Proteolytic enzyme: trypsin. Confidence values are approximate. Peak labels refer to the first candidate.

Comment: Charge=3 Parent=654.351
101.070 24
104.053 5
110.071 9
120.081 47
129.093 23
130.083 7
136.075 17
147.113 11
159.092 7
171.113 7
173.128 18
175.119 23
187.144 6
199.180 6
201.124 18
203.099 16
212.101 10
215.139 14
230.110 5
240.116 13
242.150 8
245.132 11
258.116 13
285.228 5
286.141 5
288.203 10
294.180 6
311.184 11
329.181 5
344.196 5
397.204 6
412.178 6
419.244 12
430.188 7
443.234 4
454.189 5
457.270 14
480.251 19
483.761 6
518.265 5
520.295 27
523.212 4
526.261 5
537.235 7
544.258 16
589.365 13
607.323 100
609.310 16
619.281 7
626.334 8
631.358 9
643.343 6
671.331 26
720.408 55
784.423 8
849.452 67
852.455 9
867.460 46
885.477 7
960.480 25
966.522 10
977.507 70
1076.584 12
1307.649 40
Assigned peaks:
* 175.119 = y1 +R
* 288.203 = y2 +I
* 419.244 = y3 +M
* 520.295 = y4 +T
* 607.323 = y5 +S
* 720.408 = y6 +I
* 849.452 = y7 +E
* 977.507 = y8 +Q
* 1076.584 = y9 +V
* 171.113 = b2 +IG
* 286.141 = b3 +D
* 430.188 = b5 +GS
* 671.331 = b7 +LQ
* 784.423 = b8 +L
* 885.477 = b9 +T
* 960.480 = y8-NH3
* 480.251 = y8-H2O(2+)
* 412.178 = b5-H2O
* 867.460 = b9-H2O
* 966.522 = b10-H2O
* 643.343 = a7
* 173.128 = SL-CO internal
* 187.144 = LT-CO internal
* 201.124 = SL internal
* 215.139 = LT internal
* 242.150 = LQ internal
* 245.132 = MI internal
* 329.181 = SLQ internal
* 101.070 = immonium Q
* 104.053 = immonium M
Putative IDs:
* IGDGSLQLTVQEISTMIR | 99%
Mods: none; Theoretical neutral mass: 1960.0299 Da; Share of listed intensity explained: 63%; Cleavages seen: 14 of 17; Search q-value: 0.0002; Observed mass: 1960.031 Da; Peptide ends: one end was not made by the enzyme; Residues whose order the peaks leave open: I1-G2, G4-S5, L6-Q7